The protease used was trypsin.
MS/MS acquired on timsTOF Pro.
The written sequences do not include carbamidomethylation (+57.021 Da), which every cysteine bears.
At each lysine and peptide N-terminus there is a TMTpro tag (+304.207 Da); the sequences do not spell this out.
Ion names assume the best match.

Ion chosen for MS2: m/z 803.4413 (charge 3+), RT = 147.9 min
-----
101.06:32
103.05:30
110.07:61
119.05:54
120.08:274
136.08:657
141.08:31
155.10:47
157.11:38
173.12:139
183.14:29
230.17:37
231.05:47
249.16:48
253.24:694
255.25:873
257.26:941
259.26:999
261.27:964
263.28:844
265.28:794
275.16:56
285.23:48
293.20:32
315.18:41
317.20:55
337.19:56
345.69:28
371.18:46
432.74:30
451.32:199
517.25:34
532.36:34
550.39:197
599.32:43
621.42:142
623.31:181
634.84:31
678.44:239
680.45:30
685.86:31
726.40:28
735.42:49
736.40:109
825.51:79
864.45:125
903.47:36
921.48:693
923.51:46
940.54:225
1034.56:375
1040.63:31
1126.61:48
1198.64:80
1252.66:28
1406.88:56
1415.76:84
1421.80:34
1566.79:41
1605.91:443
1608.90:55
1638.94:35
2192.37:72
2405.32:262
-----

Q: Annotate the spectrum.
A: {"imm F": 120.08, "imm Y": 136.08, "y1": 451.32, "y2": 550.39, "y3": 621.42, "b3": 623.31, "y4": 678.44, "b4": 736.40, "y5": 825.51, "b5": 864.45, "b6-H2O": 903.47, "b6": 921.48, "y6-NH3": 923.51, "y6": 940.54, "b7": 1034.56}

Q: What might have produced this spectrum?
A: CGTLQGLYATVDFGAVK
How sure: 99%

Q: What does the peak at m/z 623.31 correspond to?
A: The peak at m/z 623.31 is b3: the first 3 residues (CGT), charge 1+.

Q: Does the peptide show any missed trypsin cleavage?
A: There are none.

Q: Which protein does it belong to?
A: Beta-galactosidase (Glb1, A0A8C2MFC6), residues 230 to 246; number of other genes with the same peptide: 2.